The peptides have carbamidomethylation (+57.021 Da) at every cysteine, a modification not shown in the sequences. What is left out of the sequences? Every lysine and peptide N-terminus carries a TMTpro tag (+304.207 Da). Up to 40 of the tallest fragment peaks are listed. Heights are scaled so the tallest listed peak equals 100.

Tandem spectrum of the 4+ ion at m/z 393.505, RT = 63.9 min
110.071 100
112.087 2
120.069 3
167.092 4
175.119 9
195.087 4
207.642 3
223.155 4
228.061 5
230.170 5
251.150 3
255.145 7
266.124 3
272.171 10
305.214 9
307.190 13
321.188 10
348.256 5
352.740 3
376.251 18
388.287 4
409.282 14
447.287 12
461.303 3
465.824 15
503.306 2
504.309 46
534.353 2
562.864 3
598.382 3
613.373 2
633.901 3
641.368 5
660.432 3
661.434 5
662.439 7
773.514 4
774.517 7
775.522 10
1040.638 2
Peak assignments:
m/z 175.119: y1
m/z 272.171: y2
m/z 352.740: y3^2
m/z 409.282: y4^2
m/z 465.824: y5^2
m/z 534.353: y6^2
m/z 562.864: y7^2
m/z 598.382: y8^2
m/z 376.251: b1
m/z 447.287: b2
m/z 504.309: b3
m/z 641.368: b4
m/z 321.188: b4^2
m/z 255.145: y2-NH3
m/z 348.256: a1
m/z 613.373: a4
m/z 167.092: internal GH-CO
m/z 195.087: internal GH
m/z 223.155: internal HL-CO
m/z 251.150: internal HL
m/z 266.124: internal AGH
m/z 110.071: immonium H
m/z 112.087: immonium R-NH3
m/z 305.214: tag ion
Peptide: AAGHLLKPR
Assignment confidence: very high
Chemical formula: C59[13C]14H125N17[15N]4O16 | Bonds covered: 8 of 8 | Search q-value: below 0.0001 | Organism: Homo sapiens | Stretches of unproven order: none

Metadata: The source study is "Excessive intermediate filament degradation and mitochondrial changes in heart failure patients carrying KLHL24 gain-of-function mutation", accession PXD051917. This sample is of Homo sapiens origin. The digest was prepared with trypsin. The instrument in this experiment was Orbitrap Exploris 480; ions were fragmented by HCD.